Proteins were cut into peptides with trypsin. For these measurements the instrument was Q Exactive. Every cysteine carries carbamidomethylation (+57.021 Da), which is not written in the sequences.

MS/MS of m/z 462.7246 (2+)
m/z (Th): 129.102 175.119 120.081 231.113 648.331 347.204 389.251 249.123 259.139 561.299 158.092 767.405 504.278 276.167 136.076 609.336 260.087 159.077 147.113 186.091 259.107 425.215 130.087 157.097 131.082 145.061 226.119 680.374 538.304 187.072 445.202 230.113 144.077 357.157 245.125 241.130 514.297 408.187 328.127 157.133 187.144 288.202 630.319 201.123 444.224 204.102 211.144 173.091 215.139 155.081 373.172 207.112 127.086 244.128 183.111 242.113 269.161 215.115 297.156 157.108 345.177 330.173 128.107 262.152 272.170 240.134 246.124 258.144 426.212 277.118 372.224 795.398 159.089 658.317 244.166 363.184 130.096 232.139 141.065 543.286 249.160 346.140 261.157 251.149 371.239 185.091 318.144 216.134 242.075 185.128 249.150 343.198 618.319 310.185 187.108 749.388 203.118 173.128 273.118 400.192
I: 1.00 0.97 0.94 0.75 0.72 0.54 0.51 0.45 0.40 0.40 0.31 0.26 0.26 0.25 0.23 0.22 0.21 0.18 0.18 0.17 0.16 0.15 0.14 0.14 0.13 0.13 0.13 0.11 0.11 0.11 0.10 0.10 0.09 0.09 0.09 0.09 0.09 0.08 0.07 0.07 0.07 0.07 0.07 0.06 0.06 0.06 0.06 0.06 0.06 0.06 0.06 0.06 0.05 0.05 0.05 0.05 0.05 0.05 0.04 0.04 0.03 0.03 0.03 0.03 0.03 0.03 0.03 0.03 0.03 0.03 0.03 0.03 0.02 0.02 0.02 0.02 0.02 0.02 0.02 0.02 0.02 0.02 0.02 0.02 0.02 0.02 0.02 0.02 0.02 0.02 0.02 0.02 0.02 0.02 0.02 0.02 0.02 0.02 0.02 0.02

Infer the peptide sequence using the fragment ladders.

Given a precursor m/z of 462.7246 and a charge of 2+, the neutral mass equals 923.435 Da.

From the C-terminus, the y series, with water plus one proton (19.018) as its origin:
y1 175.119: +156.101 = R
y2 276.167: +101.048 = T
y3 389.251: +113.084 = L/I
y4 504.278: +115.027 = D
y5 561.299: +57.021 = G
y6 648.331: +87.032 = S
y7 795.398: +147.067 = F
MH+ minus the last y ion: 129.04 = E

The assignment is EFSGDLTR, and calculation gives its mass as 923.435 Da. Telling L from I takes more than these masses.

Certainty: 99%
Fragment matches: y1 (175.12), y2 (276.17), y3 (389.25), y4 (504.28), y5 (561.30), y6 (648.33), y7 (795.40), b2 (277.12), y1-18 (157.11), y1-17 (158.09), y2-17 (259.14), y3-18 (371.24), y3-17 (372.22), y4-17^2 (244.13), y5-18 (543.29), y6-18 (630.32), b2-18 (259.11), b3-18 (346.14), a2 (249.12), int. SG (145.06), int. LT-28 (187.14), int. LT (215.14), int. SGD-18 (242.08), int. SGD (260.09), int. SGDL (373.17), imm. F (120.08)